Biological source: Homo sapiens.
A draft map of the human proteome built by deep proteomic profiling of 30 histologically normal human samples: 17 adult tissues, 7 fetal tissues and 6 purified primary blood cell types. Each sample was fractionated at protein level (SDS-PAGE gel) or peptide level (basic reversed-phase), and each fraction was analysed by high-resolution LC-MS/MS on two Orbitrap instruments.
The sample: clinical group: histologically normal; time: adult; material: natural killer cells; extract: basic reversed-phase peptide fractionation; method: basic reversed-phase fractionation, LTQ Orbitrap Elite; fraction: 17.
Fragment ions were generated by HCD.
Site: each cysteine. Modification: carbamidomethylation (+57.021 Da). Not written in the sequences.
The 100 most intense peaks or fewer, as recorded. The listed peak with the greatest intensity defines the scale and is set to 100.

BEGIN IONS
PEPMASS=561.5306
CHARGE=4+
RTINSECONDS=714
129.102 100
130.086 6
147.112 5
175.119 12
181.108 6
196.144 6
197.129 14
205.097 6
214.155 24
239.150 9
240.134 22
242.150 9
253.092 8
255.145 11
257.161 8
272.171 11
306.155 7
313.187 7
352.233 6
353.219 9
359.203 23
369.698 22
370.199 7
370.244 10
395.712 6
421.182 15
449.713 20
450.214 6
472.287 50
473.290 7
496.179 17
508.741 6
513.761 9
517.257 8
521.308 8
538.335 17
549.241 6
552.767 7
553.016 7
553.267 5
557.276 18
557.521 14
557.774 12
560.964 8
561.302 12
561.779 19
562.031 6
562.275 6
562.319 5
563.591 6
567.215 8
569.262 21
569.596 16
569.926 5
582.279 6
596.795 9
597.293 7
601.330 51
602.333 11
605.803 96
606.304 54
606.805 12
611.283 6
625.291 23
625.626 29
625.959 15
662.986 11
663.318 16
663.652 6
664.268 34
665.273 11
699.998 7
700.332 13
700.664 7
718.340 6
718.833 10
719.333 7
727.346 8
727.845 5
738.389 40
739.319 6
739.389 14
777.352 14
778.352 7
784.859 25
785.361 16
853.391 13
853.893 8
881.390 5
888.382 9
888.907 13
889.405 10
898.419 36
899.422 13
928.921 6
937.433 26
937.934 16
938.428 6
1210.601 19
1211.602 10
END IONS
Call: KQLPAHDQDPSKCHELSPR (99%)
PTMs: only the fixed ones
Bond coverage: 17 of 18
Precursor neutral mass: 2242.093 Da
Stretches of unproven order: K1-Q2
Ion assignments:
  175.119 y1
  214.155 int(QL-CO)
  239.150 b2-H2O
  240.134 b2-NH3
  242.150 int(QL)
  253.092 int(HD)
  255.145 y2-NH3
  257.161 b2
  272.171 y2
  306.155 int(PAH)
  313.187 int(PSK)
  352.233 b3-H2O
  353.219 b3-NH3
  359.203 y3
  369.698 y6(2+)
  370.199 y6(2+) isotope
  370.244 b3
  395.712 b7(2+)
  421.182 int(PAHD)
  449.713 y7(2+)
  450.214 y7(2+) isotope
  472.287 y4
  473.290 y4 isotope
  496.179 int(HDQD)
  508.741 b9-NH3(2+)
  513.761 y8(2+)
  517.257 b9(2+)
  521.308 b5-NH3
  538.335 b5
  549.241 int(PAHDQ)
  557.276 y9(2+)
  557.774 y9(2+) isotope
  569.262 y14(3+)
  569.596 y14(3+) isotope
  569.926 y14(3+) 2nd isotope
  596.795 y10-H2O(2+)
  597.293 y10-H2O(2+) isotope
  601.330 y5
  602.333 y5 isotope
  605.803 y10(2+)
  606.304 y10(2+) isotope
  606.805 y10(2+) 2nd isotope
  625.291 y16(3+)
  625.626 y16(3+) isotope
  625.959 y16(3+) 2nd isotope
  662.986 y17(3+)
  663.318 y11(2+)
  664.268 int(PAHDQD)
  665.273 int(PAHDQD) isotope
  718.340 y12-H2O(2+)
  718.833 y12-NH3(2+)
  719.333 y12-NH3(2+) isotope
  727.346 y12(2+)
  727.845 y12(2+) isotope
  738.389 y6
  739.319 int(PSKCHE)
  739.389 y6 isotope
  784.859 y13(2+)
  785.361 y13(2+) isotope
  853.391 y14(2+)
  853.893 y14(2+) isotope
  881.390 y7-NH3
  888.907 y15(2+)
  889.405 y15(2+) isotope
  898.419 y7
  899.422 y7 isotope
  928.921 y16-NH3(2+)
  937.433 y16(2+)
  937.934 y16(2+) isotope
  938.428 y16(2+) 2nd isotope
  1210.601 y10
  1211.602 y10 isotope